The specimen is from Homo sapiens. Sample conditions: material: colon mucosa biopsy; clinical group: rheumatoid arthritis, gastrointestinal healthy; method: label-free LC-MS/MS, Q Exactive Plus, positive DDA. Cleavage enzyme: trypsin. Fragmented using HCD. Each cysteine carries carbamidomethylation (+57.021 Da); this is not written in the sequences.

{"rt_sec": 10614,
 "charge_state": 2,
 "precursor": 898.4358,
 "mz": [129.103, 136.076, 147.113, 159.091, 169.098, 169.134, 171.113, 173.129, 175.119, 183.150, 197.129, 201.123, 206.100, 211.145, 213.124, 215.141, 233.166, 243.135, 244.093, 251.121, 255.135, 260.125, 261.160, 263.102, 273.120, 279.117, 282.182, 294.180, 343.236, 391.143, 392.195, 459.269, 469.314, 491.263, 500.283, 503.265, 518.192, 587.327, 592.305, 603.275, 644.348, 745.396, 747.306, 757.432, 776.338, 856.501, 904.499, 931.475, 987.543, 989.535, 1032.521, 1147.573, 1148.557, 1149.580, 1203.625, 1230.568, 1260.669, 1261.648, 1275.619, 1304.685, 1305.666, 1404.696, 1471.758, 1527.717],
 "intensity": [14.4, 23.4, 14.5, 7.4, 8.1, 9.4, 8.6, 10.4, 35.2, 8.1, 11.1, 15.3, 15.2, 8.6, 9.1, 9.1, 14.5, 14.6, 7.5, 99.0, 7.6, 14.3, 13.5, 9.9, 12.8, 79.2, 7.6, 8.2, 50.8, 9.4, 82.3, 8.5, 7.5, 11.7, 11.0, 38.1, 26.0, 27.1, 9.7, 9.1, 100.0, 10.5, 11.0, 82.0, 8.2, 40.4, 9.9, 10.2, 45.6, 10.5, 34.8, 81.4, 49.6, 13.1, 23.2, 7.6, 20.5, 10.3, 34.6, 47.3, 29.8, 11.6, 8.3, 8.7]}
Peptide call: FDTGNLCMVIGGANLGR selected as M+1
Probability correct: 85%
Formula: C75H123N23O24S2
Calculated mass: 1793.8553 Da
Protein's organism: Homo sapiens
Order taken from the database: F1-D2, T3-L6, G12-A13, N14-G16
Marked peaks: 175.119 y_1 | 263.102 b_2 | 273.120 TGN internal | 459.269 y_4 | 518.192 b_5-NH3 | 587.327 y_6 | 644.348 y_7 | 757.432 y_8 | 856.501 y_9 | 987.543 y_10 | 1147.573 y_11